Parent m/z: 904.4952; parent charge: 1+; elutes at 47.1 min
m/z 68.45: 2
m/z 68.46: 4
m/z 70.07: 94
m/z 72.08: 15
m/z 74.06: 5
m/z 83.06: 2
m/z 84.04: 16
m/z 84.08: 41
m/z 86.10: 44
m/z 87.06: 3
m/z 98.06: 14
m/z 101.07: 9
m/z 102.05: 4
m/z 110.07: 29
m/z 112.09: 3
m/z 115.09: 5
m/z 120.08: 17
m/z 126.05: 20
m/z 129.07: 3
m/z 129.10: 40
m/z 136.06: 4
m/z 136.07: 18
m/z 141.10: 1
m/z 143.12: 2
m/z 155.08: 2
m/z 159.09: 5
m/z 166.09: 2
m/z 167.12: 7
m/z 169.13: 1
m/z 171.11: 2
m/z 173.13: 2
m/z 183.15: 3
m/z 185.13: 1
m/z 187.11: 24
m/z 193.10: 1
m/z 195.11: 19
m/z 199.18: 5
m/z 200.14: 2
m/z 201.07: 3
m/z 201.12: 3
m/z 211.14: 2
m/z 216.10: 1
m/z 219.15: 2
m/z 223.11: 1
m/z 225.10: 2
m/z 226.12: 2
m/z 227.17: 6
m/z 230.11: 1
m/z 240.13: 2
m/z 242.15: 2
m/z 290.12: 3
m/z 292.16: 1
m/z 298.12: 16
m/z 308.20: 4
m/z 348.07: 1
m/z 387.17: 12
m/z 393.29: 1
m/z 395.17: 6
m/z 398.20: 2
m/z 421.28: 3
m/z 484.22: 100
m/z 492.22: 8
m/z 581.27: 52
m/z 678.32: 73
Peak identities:
| m/z | ion |
|---|---|
| 187.11 | y2 +PA |
| 290.12 | y3 +C |
| 387.17 | y4 +P |
| 484.22 | y5 +P |
| 581.27 | y6 +P |
| 678.32 | y7 +P |
| 227.17 | b2 +LL |
| 421.28 | b4 +PP |
| 199.18 | a2 |
| 393.29 | a4 |
| 167.12 | internal PP-CO |
| 183.15 | internal LP-CO |
| 195.11 | internal PP |
| 201.07 | internal PC |
| 211.14 | internal LP |
| 292.16 | internal PPP |
| 298.12 | internal PPC |
| 308.20 | internal LPP |
| 395.17 | internal PPPC |
| 492.22 | internal PPPPC |
| 70.07 | imm. P |
| 86.10 | imm. L/I |
Shortlist:
* LLPPPPCPA, secure, 99%
Elemental formula: C43H69N9O10S; Calculated monoisotopic mass: 903.4888 Da; Precursor mass error: -1.0 ppm; Cleavages seen: 6 of 8; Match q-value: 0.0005; Order not fixed by the main ion series: P8-A9

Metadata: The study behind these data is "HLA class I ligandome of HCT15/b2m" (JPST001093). Sample origin: Homo sapiens. Immunopeptidomics study profiling the HLA class I ligandome (peptides presented by HLA class I) of the colorectal cancer cell line HCT15 carrying beta-2-microglobulin (HCT15/b2m). HLA class I complexes were immunoprecipitated with the W6/32 antibody and the eluted peptides analysed by LC-MS/MS; a single run is deposited. Digestion protocol: none (no protease). Instrument of acquisition: Q Exactive.